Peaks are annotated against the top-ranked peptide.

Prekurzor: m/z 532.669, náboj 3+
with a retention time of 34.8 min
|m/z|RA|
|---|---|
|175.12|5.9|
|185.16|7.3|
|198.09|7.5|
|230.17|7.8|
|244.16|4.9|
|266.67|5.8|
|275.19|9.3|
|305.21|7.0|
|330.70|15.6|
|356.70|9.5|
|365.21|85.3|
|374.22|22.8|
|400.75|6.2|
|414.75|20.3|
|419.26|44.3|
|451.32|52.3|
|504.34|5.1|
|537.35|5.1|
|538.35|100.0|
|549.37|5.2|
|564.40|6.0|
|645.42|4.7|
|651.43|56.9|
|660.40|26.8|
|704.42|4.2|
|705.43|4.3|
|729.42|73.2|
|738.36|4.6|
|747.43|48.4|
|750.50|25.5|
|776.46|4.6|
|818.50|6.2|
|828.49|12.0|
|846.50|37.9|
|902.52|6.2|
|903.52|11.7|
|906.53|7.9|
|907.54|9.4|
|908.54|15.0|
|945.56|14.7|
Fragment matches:
  305.21 whole tag
  419.26 b1
  451.32 y1
  504.34 a2
  538.35 y2
  651.43 y3
  660.40 b3
  729.42 b4-H2O
  747.43 b4
  750.50 y4
  818.50 a5
  828.49 b5-H2O
  846.50 b5
  945.56 b6
Sequence: [TMTpro]-NLQSVVLSK[TMTpro]
Reliability: 99%
Mods: a TMTpro tag on the N-terminus and a TMTpro tag on K9; Elemental formula: C59[13C]14H128N14[15N]4O20; Calculated mass: 1594.9903 Da; Share of listed intensity explained: 63%; Bonds covered: 7 of 8; Source protein: DNA mismatch repair protein Msh2 (MSH2, P43246); Organism: Homo sapiens; Precursor neutral mass: 1594.985 Da; Order not fixed by the main ion series: L2-Q3

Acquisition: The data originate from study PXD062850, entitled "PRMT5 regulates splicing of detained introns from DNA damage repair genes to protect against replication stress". Sample source (organism): Homo sapiens. Experimental condition: material: Merkel cell carcinoma cells. Peptides were produced with trypsin as the protease. Mass spectrometer: Orbitrap Eclipse. Fragmentation method: HCD.